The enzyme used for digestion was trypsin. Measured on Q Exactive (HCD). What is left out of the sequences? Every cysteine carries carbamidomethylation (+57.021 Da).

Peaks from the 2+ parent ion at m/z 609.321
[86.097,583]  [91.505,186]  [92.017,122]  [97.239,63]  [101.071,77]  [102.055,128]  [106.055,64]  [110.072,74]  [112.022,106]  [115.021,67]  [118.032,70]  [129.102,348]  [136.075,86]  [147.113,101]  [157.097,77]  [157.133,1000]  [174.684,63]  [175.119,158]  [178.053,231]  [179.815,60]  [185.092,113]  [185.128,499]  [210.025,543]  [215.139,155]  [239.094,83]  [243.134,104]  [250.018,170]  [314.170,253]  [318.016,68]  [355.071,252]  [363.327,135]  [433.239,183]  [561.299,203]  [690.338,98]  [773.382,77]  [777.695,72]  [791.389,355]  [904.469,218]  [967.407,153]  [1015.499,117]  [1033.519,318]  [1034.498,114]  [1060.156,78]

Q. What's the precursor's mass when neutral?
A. A neutral mass of 1216.627 Da follows from (m/z − 1.00728) × 2.

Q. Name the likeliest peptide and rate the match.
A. AIELTEQANTK
ID confidence: very strong

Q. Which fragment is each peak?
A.
a2: 157.133
imm. L/I: 86.097
b2: 185.128
y7: 791.389
y1-H2O: 129.102
y9: 1033.519
b3: 314.170
y8: 904.469
y5: 561.299
y4: 433.239
internal LT: 215.139
imm. E: 102.055
y9-H2O: 1015.499
internal IE: 243.134
y1: 147.113
y6: 690.338
imm. Q: 101.071
y7-H2O: 773.382

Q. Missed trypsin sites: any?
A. Zero missed sites.

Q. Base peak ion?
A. The m/z 157.133 peak is a2, meaning the first 2 residues (AI), charge 1+, minus CO.

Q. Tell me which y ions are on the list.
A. y1, y4, y5, y6, y7, y8 and y9.